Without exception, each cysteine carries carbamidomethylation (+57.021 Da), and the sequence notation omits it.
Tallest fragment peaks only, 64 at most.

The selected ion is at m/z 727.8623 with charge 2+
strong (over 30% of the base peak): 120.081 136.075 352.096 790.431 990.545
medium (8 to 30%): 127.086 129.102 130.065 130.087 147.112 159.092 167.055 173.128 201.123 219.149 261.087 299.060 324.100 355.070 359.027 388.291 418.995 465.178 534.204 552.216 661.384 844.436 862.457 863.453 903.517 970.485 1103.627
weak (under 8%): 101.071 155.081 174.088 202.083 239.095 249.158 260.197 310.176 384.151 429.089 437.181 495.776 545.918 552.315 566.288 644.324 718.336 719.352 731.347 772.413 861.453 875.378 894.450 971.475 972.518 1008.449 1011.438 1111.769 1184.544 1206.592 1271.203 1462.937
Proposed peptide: (fo)-CYISLESADKLK - 0.85
Modified residues: formylation on the N-terminus | Formula: C63H103N15O22S | Error: -1.5 ppm | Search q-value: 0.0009 | Precursor neutral mass: 1453.710 Da | Residues the ladder does not order: C1-Y2, S7-D9
Fragment annotation:
y1-H2O 129.102
y1-NH3 130.087
immonium Y 136.075
y1 147.112
int(IS-CO) 173.128
int(IS) 201.123
y2 260.197
a2 324.100
b2 352.096
y3 388.291
a3 437.181
b3 465.178
y9++ 495.776
b4-H2O 534.204
b4 552.216
y10++ 552.315
y6 661.384
p-NH3++ 719.352
y7-H2O 772.413
y7 790.431
y8 903.517
y9-H2O 972.518
y9 990.545
y10 1103.627

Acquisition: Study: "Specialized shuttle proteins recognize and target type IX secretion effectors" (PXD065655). Biological source: Flavobacterium johnsoniae. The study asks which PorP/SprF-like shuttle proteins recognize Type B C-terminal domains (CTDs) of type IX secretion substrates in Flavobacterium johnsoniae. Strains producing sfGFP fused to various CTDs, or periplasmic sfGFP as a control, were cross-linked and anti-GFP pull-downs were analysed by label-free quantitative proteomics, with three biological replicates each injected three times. Sample conditions: strain: CJ1827 (streptomycin-resistant derivative of ATCC 17061); material: cell lysate; medium: Casitone Yeast Extract (CYE); extract: anti-GFP co-immunoprecipitation after DSSO cross-linking. The proteins had been digested by trypsin. Note that the instrument was Q Exactive Plus. These are deconvoluted peaks, so an ion of higher charge, the precursor included, can appear at its 1+ m/z.